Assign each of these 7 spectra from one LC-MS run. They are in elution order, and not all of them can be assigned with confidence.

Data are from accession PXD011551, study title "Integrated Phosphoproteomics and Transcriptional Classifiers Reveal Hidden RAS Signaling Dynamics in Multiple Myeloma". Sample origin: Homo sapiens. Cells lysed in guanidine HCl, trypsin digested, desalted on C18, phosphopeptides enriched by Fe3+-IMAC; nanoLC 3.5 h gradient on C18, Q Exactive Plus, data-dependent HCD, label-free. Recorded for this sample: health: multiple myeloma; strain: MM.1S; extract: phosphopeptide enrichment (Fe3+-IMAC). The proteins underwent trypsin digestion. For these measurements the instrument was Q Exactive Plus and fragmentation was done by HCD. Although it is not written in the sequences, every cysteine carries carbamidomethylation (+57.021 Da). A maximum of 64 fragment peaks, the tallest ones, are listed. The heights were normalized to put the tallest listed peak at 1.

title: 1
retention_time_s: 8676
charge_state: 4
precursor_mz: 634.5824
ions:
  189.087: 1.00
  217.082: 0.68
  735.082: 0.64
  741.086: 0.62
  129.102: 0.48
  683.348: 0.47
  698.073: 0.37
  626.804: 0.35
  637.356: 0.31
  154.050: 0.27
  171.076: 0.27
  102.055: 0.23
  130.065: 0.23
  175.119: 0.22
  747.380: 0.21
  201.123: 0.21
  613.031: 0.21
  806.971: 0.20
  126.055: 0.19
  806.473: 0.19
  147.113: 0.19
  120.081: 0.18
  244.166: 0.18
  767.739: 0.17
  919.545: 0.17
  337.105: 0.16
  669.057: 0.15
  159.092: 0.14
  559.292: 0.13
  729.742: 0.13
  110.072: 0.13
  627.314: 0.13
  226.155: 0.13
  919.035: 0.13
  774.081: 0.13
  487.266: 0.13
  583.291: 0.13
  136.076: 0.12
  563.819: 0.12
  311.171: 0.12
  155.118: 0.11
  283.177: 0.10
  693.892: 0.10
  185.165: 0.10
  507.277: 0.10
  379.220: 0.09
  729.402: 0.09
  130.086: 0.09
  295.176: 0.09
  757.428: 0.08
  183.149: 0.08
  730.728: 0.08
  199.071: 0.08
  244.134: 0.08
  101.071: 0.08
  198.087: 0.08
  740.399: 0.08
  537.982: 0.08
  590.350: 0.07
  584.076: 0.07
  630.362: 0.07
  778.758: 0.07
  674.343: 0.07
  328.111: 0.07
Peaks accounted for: 189.087 (a2), 217.082 (b2), 637.356 (y10 2+), 102.055 (Imm-E), 175.119 (y1), 613.031 (y15 3+), 806.971 (y13 2+ 13C), 806.473 (y13 2+), 120.081 (Imm-F), 919.545 (y15 2+ 13C), 919.035 (y15 2+), 563.819 (y9 2+), 693.892 (y11 2+), 507.277 (y8 2+), 379.220 (y6 2+), 757.428 (y6), 730.728 (y18 3+), 199.071 (b2-H2O), 101.071 (Imm-Q), 740.399 (y6-NH3), 537.982 (y13 3+), 328.111 (b3-H2O)
Matches:
1. SEESVS[+79.9663]PKKPLFLQQPSELRR (0.75)
2. SEES[+79.9663]VSPKKPLFLQQPSELRR (0.20)
The site of the modification is ambiguous.

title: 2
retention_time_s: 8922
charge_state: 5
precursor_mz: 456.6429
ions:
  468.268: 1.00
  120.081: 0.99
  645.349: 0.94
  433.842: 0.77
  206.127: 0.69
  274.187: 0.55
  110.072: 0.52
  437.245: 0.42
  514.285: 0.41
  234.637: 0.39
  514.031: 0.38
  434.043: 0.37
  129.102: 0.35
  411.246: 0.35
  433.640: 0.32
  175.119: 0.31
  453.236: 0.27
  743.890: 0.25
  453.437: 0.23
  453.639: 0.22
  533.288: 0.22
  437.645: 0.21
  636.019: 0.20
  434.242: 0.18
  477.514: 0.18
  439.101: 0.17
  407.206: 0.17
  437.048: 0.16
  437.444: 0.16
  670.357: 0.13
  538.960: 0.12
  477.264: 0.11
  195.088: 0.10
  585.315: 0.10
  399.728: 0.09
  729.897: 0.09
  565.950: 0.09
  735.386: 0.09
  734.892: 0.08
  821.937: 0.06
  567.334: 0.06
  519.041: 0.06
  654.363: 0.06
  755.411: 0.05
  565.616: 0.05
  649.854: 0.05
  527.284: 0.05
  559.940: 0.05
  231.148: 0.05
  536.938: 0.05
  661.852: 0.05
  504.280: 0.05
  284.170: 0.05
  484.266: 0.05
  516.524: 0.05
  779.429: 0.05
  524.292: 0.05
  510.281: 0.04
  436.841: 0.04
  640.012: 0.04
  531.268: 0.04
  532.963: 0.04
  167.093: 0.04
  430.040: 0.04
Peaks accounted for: 468.268 (y4), 120.081 (Imm-F), 206.127 (y3 2+), 274.187 (y2), 110.072 (Imm-H), 437.245 (precursor-H3PO4 5+ 13C), 234.637 (y4 2+), 411.246 (y3), 175.119 (y1), 453.236 (precursor-NH3 5+), 453.437 (precursor-NH3 5+ 13C), 453.639 (precursor-NH3 5+ 13C2), 437.645 (precursor-H3PO4 5+ 13C3), 437.048 (precursor-H3PO4 5+), 437.444 (precursor-H3PO4 5+ 13C2), 585.315 (internal-PFRPS), 567.334 (y5), 654.363 (y6), 755.411 (y7), 284.170 (y5 2+)
Matches:
1. KFS[+79.9663]LERPFRPSVTSVGHVR (0.65)
2. KFSLERPFRPS[+79.9663]VTSVGHVR (0.20)
The site of the modification is ambiguous.

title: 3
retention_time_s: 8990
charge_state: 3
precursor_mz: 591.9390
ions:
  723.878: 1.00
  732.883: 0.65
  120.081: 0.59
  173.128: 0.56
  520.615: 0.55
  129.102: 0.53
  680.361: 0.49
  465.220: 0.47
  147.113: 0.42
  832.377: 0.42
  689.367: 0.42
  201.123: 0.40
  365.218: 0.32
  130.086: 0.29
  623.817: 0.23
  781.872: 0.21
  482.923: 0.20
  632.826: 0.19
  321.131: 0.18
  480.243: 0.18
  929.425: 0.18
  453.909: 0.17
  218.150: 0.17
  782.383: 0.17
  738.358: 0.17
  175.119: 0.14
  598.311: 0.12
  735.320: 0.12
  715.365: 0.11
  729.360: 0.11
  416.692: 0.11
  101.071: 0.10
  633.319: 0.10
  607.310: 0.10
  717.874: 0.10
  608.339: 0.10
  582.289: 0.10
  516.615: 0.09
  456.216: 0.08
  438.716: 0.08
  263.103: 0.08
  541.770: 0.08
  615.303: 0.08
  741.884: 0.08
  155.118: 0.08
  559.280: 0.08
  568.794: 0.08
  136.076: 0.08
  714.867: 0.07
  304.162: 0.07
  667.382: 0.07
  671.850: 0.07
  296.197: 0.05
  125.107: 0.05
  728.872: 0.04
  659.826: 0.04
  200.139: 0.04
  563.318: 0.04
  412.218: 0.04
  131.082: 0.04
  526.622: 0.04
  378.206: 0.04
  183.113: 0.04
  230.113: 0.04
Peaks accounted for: 120.081 (Imm-F), 173.128 (a2), 129.102 (y1-H2O), 147.113 (y1), 201.123 (b2), 365.218 (y3), 130.086 (y1-NH3), 781.872 (y13-H3PO4 2+), 480.243 (y4), 218.150 (y2), 738.358 (y12-H3PO4 2+), 101.071 (Imm-Q), 608.339 (y5), 559.280 (precursor-H3PO4 3+), 667.382 (b6-H3PO4), 296.197 (b3-H2O), 200.139 (y2-H2O), 378.206 (y6 2+), 183.113 (y3 2+)
Matches:
1. LSLQRS[+79.9663]SS[+79.9663]FKDFAK (0.40)
2. LSLQRSS[+79.9663]S[+79.9663]FKDFAK (0.40)
3. LSLQRS[+79.9663]S[+79.9663]SFKDFAK (0.20)
The site of the modification is ambiguous.

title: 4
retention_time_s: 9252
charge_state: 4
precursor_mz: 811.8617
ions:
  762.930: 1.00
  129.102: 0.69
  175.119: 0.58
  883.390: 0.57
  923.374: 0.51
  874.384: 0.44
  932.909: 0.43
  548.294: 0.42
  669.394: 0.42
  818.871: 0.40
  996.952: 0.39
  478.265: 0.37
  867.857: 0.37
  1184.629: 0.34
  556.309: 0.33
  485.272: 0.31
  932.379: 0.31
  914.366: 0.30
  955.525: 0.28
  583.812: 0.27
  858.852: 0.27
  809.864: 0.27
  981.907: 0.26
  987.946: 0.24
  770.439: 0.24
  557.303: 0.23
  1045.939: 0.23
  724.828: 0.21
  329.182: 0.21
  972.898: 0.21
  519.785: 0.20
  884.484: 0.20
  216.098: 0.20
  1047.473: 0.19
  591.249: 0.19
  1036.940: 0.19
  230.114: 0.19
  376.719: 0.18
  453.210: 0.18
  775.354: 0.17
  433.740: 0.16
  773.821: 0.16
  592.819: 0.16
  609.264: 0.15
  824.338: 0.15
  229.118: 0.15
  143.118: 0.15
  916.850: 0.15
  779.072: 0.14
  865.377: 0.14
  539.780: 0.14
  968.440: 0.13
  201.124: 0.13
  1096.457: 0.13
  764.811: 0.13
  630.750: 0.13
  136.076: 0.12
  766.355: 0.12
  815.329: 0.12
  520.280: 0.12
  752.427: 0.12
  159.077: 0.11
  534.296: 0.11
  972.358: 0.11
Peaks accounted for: 175.119 (y1), 548.294 (b12-H2O 2+), 669.394 (b7), 478.265 (b10 2+), 867.857 (y16-H3PO4 2+), 1184.629 (b13), 556.309 (b6), 485.272 (b5), 932.379 (y17-H3PO4 2+), 955.525 (b10), 583.812 (b13-H2O 2+), 981.907 (y18-H3PO4 2+), 770.439 (b8), 557.303 (b12 2+), 1045.939 (y20-H3PO4 2+), 329.182 (b3), 519.785 (b11-H2O 2+), 884.484 (b9), 216.098 (internal-TN), 230.114 (internal-ATG), 376.719 (b8-H2O 2+), 453.210 (y3), 433.740 (b9-H2O 2+), 773.821 (y14-H3PO4 2+), 592.819 (b13 2+), 609.264 (y5-H3PO4), 824.338 (y15-H3PO4 2+), 229.118 (internal-VE), 916.850 (y16 2+), 201.124 (internal-VE-CO), 1096.457 (y21-H3PO4 2+), 630.750 (y11-H3PO4 2+), 136.076 (Imm-Y), 520.280 (b11-NH3 2+), 752.427 (b8-H2O), 159.077 (internal-TG), 972.358 (y17-H2O 2+)
Matches:
1. KAEGVALTNATGAVESTSQAGDRGS[+79.9663]VS[+79.9663]SYDR (0.45)
2. KAEGVALTNATGAVESTSQAGDRGS[+79.9663]VSS[+79.9663]YDR (0.35)
3. KAEGVALTNATGAVESTS[+79.9663]QAGDRGSVS[+79.9663]SYDR (0.10)
4. KAEGVALTNATGAVESTS[+79.9663]QAGDRGSVSS[+79.9663]YDR (0.05)
The site of the modification is ambiguous.

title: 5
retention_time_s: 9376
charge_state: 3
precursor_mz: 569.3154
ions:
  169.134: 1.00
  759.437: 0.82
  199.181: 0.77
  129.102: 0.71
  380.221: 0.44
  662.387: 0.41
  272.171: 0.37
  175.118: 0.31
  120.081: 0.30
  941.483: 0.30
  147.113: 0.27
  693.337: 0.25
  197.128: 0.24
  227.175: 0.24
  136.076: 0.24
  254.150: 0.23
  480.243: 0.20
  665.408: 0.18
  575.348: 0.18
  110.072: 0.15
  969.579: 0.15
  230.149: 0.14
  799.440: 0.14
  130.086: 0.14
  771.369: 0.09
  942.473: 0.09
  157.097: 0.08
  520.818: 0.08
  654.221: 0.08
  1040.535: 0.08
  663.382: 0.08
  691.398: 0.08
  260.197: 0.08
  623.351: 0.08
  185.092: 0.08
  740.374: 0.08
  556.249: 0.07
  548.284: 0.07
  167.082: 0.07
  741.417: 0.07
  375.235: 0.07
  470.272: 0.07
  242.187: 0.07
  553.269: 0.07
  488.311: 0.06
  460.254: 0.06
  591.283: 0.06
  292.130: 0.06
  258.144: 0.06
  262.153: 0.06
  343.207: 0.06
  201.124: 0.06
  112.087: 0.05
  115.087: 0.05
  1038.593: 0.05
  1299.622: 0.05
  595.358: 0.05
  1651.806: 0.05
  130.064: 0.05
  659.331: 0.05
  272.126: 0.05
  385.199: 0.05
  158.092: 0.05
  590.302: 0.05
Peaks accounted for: 759.437 (y7), 199.181 (a2), 380.221 (y7 2+), 662.387 (y6), 175.118 (y1), 227.175 (b2), 575.348 (y5), 969.579 (y9), 691.398 (y13-H3PO4 2+), 740.374 (y13 2+), 741.417 (y7-H2O), 375.235 (y3), 488.311 (y4), 262.153 (y2), 112.087 (Imm-R-NH3), 1038.593 (y10-H3PO4), 158.092 (y1-NH3)
Matches:
1. IITKNS[+79.9663]PLPSSIISR (0.98)

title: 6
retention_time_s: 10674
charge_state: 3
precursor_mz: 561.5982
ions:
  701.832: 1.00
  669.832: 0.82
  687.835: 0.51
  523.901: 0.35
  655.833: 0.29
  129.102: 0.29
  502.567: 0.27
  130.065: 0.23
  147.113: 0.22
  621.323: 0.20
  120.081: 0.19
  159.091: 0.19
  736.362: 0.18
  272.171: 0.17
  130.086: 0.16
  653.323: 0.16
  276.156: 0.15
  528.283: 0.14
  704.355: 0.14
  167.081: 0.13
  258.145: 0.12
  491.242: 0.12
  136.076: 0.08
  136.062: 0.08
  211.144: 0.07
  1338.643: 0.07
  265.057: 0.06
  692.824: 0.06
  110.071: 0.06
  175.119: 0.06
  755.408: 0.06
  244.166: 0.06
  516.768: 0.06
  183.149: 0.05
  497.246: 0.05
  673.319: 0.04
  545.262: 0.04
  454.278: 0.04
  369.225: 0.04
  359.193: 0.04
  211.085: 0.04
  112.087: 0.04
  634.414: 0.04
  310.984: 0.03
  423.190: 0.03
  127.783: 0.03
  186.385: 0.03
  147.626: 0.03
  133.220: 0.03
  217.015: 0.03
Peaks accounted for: 687.835 (y11-H3PO4 2+), 523.901 (y12 3+), 129.102 (y1-H2O), 147.113 (y1), 621.323 (y10-CH4SO 2+), 159.091 (Imm-W), 736.362 (y12-H3PO4 2+), 130.086 (y1-NH3), 653.323 (y10 2+), 276.156 (y2), 258.145 (y2-H2O), 211.144 (b2), 755.408 (y6-CH4SO), 516.768 (y8 2+), 183.149 (a2), 359.193 (y3-CH4SO), 112.087 (Imm-R-NH3), 423.190 (y3)
Matches:
1. IPS[+79.9663]WSGRPIWM[+15.9949]EK (0.95)

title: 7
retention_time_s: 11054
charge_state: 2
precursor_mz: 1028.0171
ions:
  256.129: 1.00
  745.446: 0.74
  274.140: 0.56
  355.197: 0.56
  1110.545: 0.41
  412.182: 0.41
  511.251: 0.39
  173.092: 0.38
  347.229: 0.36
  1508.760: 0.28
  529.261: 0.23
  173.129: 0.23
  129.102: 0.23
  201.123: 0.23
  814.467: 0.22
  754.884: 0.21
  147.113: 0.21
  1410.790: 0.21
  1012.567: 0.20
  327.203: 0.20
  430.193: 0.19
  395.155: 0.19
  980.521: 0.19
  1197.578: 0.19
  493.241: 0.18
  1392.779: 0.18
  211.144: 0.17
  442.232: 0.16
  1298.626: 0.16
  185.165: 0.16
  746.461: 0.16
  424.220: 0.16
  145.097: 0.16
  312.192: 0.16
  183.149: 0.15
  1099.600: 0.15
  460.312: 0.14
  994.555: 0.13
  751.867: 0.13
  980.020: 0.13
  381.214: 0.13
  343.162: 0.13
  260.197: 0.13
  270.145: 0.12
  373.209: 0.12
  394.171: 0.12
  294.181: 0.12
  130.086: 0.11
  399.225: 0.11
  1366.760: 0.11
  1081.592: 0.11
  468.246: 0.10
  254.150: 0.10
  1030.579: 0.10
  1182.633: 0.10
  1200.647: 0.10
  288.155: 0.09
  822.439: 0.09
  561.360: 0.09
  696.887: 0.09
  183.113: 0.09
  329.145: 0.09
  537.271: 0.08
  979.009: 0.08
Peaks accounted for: 256.129 (b3-H2O), 745.446 (y7), 274.140 (b3), 355.197 (b4-H2O), 1110.545 (y10), 173.092 (b2), 347.229 (y3), 1508.760 (y14), 529.261 (b6-H2O), 173.129 (internal-TV-CO), 129.102 (y1-H2O), 201.123 (internal-TV), 814.467 (y8-H3PO4), 754.884 (y14 2+), 147.113 (y1), 1410.790 (y14-H3PO4), 1012.567 (y10-H3PO4), 1197.578 (y11), 211.144 (internal-PL), 442.232 (b5-H2O), 1298.626 (y12), 145.097 (a2), 312.192 (internal-PLT), 183.149 (internal-PL-CO), 1099.600 (y11-H3PO4), 460.312 (y4), 260.197 (y2), 270.145 (internal-TVS-H2O), 373.209 (b4), 294.181 (internal-PLT-H2O), 130.086 (y1-NH3), 399.225 (internal-SPLT), 1200.647 (y12-H3PO4), 288.155 (internal-TVS), 561.360 (y5), 183.113 (internal-TV-H2O)
Matches:
1. TATVSSPLTSPTS[+79.9663]PSTLSLK (0.95)